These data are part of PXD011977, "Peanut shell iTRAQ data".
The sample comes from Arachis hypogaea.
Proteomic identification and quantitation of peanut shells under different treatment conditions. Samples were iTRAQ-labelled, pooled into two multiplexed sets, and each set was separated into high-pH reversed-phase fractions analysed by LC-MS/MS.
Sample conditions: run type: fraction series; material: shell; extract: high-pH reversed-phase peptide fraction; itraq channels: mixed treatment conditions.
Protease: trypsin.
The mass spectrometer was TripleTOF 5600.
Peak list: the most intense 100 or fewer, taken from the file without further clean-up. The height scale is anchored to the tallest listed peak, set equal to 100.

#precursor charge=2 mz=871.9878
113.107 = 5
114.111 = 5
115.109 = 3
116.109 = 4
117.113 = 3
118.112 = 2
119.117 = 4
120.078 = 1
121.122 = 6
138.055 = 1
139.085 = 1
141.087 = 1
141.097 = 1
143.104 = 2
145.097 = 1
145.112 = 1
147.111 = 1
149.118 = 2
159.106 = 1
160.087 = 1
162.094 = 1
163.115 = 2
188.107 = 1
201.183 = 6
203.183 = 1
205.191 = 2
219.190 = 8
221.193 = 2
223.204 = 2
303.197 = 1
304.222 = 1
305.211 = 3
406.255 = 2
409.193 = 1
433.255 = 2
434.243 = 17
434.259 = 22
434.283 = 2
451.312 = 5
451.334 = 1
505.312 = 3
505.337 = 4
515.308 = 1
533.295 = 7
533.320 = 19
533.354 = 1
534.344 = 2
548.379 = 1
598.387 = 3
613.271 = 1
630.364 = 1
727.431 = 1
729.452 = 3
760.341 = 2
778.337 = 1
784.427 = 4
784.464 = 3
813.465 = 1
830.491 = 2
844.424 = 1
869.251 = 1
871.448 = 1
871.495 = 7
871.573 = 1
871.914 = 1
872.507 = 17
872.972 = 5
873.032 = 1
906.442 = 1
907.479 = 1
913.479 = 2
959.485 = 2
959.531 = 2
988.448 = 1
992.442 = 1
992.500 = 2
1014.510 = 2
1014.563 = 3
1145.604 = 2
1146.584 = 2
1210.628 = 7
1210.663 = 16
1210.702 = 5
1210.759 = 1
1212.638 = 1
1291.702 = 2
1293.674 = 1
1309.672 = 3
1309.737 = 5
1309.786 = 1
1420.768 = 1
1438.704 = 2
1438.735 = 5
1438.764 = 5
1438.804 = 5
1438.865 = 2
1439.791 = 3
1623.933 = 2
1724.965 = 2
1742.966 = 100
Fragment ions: 451.312 (y1) | 598.387 (y2) | 727.431 (y3) | 784.464 (y4) | 913.479 (y5) | 1210.663 (y8) | 1309.737 (y9) | 434.259 (b1) | 533.320 (b2) | 630.364 (b3) | 729.452 (b4) | 830.491 (b5) | 959.531 (b6) | 1145.604 (b8) | 1291.702 (y9-H2O) | 515.308 (b2-H2O) | 406.255 (a1) | 505.337 (a2) | 305.211 (cleaved tag) | 113.107 (reporter ion) | 114.111 (reporter ion) | 115.109 (reporter ion) | 116.109 (reporter ion) | 117.113 (reporter ion) | 118.112 (reporter ion) | 119.117 (reporter ion) | 121.122 (reporter ion)
Candidates, best first:
1. [+304.2054]-EVPVTEGEFK[+304.2054] (prob. 99%)
Chemical formula: C65[13C]14H127N17[15N]2O24; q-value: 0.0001; Observed mass: 1741.961 Da; Order taken from the database: none